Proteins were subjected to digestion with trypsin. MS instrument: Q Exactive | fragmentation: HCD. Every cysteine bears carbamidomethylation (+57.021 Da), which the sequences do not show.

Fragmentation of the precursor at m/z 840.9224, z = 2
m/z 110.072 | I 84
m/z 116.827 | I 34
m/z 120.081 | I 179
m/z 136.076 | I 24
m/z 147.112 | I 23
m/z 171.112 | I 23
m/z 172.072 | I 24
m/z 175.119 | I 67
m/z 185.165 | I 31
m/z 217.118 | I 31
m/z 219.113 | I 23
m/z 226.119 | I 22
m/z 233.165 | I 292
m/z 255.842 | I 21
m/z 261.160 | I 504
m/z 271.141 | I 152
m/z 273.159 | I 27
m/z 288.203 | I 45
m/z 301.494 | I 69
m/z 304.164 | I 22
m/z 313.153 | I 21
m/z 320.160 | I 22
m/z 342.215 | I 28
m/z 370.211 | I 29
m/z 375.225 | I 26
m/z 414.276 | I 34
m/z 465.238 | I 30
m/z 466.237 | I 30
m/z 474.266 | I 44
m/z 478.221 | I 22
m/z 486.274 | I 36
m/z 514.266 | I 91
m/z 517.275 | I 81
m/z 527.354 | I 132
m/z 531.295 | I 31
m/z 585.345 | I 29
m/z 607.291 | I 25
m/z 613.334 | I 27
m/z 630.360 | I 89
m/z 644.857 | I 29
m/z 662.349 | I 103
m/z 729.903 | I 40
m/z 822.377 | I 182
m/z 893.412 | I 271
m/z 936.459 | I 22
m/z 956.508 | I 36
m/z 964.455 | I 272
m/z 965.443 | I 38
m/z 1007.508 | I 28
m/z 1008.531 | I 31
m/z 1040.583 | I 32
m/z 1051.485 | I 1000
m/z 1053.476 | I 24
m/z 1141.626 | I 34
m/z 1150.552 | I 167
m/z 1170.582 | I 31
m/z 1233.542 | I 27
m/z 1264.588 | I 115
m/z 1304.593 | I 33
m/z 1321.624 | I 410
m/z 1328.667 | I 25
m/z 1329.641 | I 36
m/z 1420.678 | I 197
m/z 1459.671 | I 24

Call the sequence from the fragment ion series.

Precursor: m/z 840.9224; charge: 2+; neutral mass: 1679.830 Da.

Start at 19.018 (water plus a proton) and follow the y series from the C-terminus:
y1 175.119: +156.101 = R
y2 288.203: +113.084 = L/I
y? 474.266: +186.063 = tentatively W, or A + D, or E + G, order unknown
y? 662.349: +188.083 = tentatively S + T, order unknown
y? 822.377: +160.028 = C(+57.02)
y? 893.412: +71.035 = A
y? 964.455: +71.043 = A
y? 1051.485: +87.030 = S
y? 1150.552: +99.067 = V
y? 1321.624: +171.072 = tentatively G + N, order unknown
y? 1420.678: +99.054 = V
Remaining mass between the last y ion and MH+: 260.16 = tentatively F + L/I, order unknown

For the b series, read from the N-terminus and start from a proton (1.007):
b2 261.160: +260.153 = tentatively F + L/I, order unknown
b? 531.295: +270.135 = tentatively N + R, order unknown
b? 630.360: +99.065 = V
b? 1264.588: +634.228 = a gap (residues unknown)
From the final b ion to the whole peptide (MH+ minus water): 398.24 = a gap (residues unknown)

From b 1264.588, y 474.266 and the neutral mass: 57.01 = G
From b 1264.588, y 288.203 and the neutral mass: 129.05 = E

Partial sequence: [260.153]V[171.072]VSAAC[188.083]GELR. I and L are not distinguished.

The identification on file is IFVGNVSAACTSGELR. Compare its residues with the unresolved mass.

The gap of 260.153 is IF, calculated 260.152.
The gap of 171.072 is GN, calculated 171.064.
The gap of 188.083 is TS, calculated 188.080.
Calculated mass 1679.830 Da; observed 1679.830 Da.

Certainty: confident, 99%
Labelled peaks: imm. F at 120.081; internal GN at 172.072; y1 at 175.119; a2 at 233.165; b2 at 261.160; internal VGN at 271.141; y2 at 288.203; internal FVG at 304.164; b3-H2O at 342.215; internal VGNV at 370.211; y4 at 474.266; b5-NH3 at 514.266; b5 at 531.295; b6-NH3 at 613.334; b6 at 630.360; y6 at 662.349; y7 at 822.377; y8 at 893.412; y9 at 964.455; y10 at 1051.485; y11 at 1150.552; b13 at 1264.588; y13-NH3 at 1304.593; y13 at 1321.624; y14 at 1420.678